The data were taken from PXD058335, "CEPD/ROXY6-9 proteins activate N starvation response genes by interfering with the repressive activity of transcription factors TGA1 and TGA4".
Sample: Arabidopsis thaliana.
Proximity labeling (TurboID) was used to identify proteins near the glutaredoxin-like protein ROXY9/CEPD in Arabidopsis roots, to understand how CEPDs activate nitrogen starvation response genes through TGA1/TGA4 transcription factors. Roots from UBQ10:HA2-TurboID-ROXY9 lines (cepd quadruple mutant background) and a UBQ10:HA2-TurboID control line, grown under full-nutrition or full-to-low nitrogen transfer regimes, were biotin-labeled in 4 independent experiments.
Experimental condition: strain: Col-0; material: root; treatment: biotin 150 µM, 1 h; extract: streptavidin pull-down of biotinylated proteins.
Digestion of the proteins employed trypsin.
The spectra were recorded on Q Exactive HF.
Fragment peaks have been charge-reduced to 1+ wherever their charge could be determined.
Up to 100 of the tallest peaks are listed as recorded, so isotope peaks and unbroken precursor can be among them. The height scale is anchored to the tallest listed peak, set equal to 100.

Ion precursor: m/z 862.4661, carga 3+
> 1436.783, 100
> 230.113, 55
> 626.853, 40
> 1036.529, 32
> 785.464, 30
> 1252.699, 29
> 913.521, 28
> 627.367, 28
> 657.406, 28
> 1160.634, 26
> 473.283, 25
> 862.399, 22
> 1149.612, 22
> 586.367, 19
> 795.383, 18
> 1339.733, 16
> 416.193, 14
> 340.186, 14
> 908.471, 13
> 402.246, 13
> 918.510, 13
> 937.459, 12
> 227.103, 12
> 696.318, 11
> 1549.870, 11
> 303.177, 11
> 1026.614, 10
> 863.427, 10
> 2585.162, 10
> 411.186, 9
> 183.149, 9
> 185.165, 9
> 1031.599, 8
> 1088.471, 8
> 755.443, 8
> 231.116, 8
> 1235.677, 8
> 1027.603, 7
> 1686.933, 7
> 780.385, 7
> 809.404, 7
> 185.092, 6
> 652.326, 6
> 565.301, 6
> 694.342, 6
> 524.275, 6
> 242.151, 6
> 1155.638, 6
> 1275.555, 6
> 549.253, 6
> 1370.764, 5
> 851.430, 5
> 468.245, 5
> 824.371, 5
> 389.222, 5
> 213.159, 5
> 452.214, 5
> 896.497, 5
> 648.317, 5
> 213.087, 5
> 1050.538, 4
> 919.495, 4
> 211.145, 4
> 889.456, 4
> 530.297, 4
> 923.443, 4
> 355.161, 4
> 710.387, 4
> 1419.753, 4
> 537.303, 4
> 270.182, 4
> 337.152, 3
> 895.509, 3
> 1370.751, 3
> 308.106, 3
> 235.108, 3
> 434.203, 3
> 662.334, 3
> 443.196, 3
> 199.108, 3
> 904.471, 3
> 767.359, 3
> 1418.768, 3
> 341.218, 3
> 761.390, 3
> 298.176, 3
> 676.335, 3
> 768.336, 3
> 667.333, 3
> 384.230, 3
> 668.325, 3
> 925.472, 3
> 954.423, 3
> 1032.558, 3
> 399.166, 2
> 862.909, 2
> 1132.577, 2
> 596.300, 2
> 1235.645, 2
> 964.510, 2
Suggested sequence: VIGAFC(cam)FLQIPSPELQQALAVQR
Certainty: 0.99
Modifications: carbamidomethylation on C6; Molecular formula: C118H189N31O32S; Precursor mass error: -2.7 ppm; Share of listed intensity explained: 60%; Bonds covered: 19 of 22; Order not fixed by the main ion series: V1-I2, F5-C6, Q22-R23
Fragment matches: 303.177 y2, 402.246 y3, 473.283 y4, 586.367 y5, 657.406 y6, 785.464 y7, 913.521 y8, 1026.614 y9, 1155.638 y10, 1252.699 y11, 626.853 y11 2+, 1339.733 y12, 1436.783 y13, 1549.870 y14, 213.159 b2, 270.182 b3, 341.218 b4, 648.317 b6, 795.383 b7, 908.471 b8, 1036.529 b9, 1149.612 b10, 896.497 y8-NH3, 1235.677 y11-NH3, 1418.768 y13-H2O, 1419.753 y13-NH3, 710.387 y13-NH3 2+, 1132.577 b10-NH3, 185.165 a2, 183.149 internal IP-CO, 185.092 internal PS, 199.108 internal PE-CO, 211.145 internal IP, 227.103 internal PE, 242.151 internal LQ, 298.176 internal IPS, 308.106 internal FC(cam), 340.186 internal PEL, 411.186 internal PSPE, 468.245 internal PELQ, 524.275 internal PSPEL, 549.253 internal C(cam)FLQ, 596.300 internal PELQQ, 652.326 internal PSPELQ